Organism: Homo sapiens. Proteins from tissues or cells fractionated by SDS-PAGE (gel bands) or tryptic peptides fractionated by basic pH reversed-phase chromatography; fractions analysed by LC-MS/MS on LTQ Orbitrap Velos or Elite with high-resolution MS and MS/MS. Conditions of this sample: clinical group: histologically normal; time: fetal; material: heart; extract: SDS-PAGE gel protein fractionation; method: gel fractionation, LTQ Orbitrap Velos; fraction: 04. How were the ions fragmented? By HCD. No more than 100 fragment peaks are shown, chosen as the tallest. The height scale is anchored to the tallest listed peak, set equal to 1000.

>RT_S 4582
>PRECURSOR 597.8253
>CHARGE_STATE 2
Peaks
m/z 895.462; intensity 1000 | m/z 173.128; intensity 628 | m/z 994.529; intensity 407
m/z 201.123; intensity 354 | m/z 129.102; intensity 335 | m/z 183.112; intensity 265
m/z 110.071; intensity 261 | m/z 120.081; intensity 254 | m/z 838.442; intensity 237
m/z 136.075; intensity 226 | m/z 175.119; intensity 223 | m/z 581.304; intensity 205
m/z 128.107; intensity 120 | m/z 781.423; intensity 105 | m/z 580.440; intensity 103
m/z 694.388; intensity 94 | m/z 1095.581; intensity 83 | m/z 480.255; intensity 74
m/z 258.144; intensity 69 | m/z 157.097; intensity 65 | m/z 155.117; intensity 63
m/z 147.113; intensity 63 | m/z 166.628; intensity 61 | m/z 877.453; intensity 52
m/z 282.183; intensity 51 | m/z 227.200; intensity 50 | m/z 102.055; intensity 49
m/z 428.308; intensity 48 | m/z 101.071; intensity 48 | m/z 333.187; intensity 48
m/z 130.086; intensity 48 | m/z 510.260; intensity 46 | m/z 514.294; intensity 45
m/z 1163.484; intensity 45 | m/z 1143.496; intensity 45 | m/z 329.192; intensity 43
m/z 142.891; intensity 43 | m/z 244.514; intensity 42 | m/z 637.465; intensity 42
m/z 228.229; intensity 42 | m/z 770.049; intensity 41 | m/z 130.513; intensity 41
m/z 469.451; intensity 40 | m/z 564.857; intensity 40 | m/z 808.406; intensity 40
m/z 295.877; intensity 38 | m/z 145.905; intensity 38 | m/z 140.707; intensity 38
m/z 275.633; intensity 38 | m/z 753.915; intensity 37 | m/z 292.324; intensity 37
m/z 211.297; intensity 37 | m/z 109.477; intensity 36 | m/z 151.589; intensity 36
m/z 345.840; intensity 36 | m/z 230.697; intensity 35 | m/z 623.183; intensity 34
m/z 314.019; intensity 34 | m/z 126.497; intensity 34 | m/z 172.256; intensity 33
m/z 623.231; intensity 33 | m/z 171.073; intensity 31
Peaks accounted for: y1 +R (175.119) | y3 +SA (333.187) | y4 +F (480.255) | y5 +T (581.304) | y6 +I (694.388) | y7 +S (781.423) | y8 +G (838.442) | y9 +G (895.462) | y10 +V (994.529) | y11 +T (1095.581) | b2 +VT (201.123) | y9-H2O (877.453) | b2-H2O (183.112) | b3-H2O (282.183) | a2 (173.128) | internal VG-CO (129.102) | internal VG (157.097) | internal TVG (258.144) | imm F (120.081)
Rank 1: VTVGGSITFSAR
Estimated confidence: 99%
Modifications: none
Chemical formula: C52H87N15O17
Calculated monoisotopic mass: 1193.6404 Da
Error: -3.7 ppm
Bond coverage: 10 of 11
Protein match: Myosin-binding protein C, cardiac-type (MYBPC3, Q14896)
Location: 166-177
Protein's organism: Homo sapiens
Stretches of unproven order: S10-A11